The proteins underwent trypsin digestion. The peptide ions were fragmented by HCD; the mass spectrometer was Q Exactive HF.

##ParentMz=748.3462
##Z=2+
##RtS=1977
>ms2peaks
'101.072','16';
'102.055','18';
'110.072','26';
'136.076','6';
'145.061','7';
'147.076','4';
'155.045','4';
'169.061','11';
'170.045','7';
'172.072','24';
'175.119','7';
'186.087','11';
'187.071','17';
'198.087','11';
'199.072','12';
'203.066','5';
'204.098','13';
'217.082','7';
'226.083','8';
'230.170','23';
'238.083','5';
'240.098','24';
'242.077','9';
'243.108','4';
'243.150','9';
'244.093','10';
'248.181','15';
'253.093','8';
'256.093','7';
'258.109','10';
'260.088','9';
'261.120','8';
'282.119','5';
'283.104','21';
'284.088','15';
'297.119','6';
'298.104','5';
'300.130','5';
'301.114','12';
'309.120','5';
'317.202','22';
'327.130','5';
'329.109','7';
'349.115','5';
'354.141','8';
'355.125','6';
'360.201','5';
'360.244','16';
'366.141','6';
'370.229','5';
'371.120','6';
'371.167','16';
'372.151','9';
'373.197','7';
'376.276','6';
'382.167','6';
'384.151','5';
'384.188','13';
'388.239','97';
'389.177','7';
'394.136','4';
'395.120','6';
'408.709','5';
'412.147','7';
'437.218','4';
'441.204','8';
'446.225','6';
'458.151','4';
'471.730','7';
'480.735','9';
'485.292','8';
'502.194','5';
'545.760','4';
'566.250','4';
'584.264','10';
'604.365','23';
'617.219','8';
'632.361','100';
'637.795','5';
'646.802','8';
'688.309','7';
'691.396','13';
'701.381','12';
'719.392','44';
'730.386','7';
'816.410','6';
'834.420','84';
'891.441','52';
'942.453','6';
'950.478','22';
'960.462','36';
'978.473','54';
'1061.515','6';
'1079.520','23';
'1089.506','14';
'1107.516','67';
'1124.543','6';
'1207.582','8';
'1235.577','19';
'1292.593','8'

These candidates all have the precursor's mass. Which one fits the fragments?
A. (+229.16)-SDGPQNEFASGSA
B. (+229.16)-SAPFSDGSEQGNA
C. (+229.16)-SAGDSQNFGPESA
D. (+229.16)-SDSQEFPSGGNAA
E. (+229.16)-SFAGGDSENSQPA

(+229.16)-SAPFSDGSEQGNA, candidate B.

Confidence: very strong, 99%
Fragment annotation: 101.072 = Imm-Q, 102.055 = Imm-E, 145.061 = internal-GS, 172.072 = internal-GN, 186.087 = y2-H2O, 187.071 = y2-NH3, 199.072 = internal-SE-H2O, 203.066 = internal-SD, 204.098 = y2, 217.082 = internal-SE, 230.170 = whole tag, 240.098 = internal-EQ-H2O, 242.077 = internal-SDG-H2O, 243.108 = y3-H2O, 244.093 = y3-NH3, 258.109 = internal-EQ, 260.088 = internal-SDG, 261.120 = y3, 300.130 = internal-QGN, 317.202 = b1, 360.244 = a2, 370.229 = b2-H2O, 371.167 = y4-H2O, 372.151 = y4-NH3, 388.239 = b2, 389.177 = y4, 485.292 = b3, 604.365 = a4, 632.361 = b4, 691.396 = a5, 701.381 = b5-H2O, 719.392 = b5, 816.410 = b6-H2O, 834.420 = b6, 891.441 = b7, 950.478 = a8, 960.462 = b8-H2O, 978.473 = b8, 1079.520 = a9, 1089.506 = b9-H2O, 1107.516 = b9, 1207.582 = a10, 1235.577 = b10, 1292.593 = b11